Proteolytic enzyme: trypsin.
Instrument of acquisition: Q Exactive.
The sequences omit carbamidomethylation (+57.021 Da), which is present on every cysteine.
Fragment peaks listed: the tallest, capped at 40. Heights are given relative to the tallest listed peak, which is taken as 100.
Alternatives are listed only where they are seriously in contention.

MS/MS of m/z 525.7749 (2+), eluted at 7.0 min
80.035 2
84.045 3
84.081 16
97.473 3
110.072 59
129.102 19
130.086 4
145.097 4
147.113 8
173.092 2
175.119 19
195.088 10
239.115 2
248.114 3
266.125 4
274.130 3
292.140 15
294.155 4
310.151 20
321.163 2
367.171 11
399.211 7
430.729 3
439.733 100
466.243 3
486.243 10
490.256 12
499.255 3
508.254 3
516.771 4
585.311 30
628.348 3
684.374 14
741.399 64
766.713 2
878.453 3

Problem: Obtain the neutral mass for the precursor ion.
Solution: 1049.535 Da, from (m/z − 1.00728) × 2.

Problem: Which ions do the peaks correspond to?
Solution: imm(H) (110.072), a2 (145.097), b2 (173.092), y1 (175.119), internal HG (195.088), internal TH (239.115), b3-H2O (292.140), internal HGV (294.155), b3 (310.151), b4 (367.171), y3 (399.211), y8-H2O(2+) (430.729), y8(2+) (439.733), b5 (466.243), y9(2+) (490.256), p-H2O(2+) (516.771), y5 (585.311), y6 (684.374), y7 (741.399), y8 (878.453)

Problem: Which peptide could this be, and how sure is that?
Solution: ATHGVSVSHR
Conf.: almost certain

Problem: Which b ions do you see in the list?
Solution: b2, b3, b4 and b5.

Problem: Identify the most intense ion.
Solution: m/z 439.733 represents y8(2+), namely the last 8 residues (HGVSVSHR), charge 2+.